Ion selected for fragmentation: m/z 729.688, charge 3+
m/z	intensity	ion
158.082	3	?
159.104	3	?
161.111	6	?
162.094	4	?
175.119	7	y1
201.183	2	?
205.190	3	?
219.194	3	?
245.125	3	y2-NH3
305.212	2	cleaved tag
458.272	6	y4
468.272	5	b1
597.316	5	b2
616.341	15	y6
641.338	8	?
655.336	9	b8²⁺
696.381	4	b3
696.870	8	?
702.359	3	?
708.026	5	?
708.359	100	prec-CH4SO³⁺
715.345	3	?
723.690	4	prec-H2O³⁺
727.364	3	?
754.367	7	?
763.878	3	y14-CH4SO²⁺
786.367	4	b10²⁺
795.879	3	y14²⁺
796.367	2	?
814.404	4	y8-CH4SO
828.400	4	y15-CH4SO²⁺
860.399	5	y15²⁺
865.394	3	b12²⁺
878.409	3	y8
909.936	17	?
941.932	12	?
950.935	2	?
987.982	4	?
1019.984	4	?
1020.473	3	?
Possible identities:
1) [iTRAQ8plex]-YEVVNREDM[Oxidation]DGTPVSR, strong, 90%
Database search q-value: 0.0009
Protein match: RNA pseudouridine synthase (PTTT1_LOCUS44102, A0A8J9TW21)
Species: Phaeodactylum tricornutum
Stretches of unproven order: V4-D8, M9-D10, G11-T12, P13-S15

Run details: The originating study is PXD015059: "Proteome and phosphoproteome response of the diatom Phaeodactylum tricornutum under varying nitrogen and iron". Sampled organism(s): Phaeodactylum tricornutum. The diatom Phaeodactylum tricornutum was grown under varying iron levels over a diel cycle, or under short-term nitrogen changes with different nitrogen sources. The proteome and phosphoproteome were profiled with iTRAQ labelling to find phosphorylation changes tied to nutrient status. Sample details: material: cells. Protease for the digest: trypsin. For these measurements the instrument was LTQ Orbitrap Velos.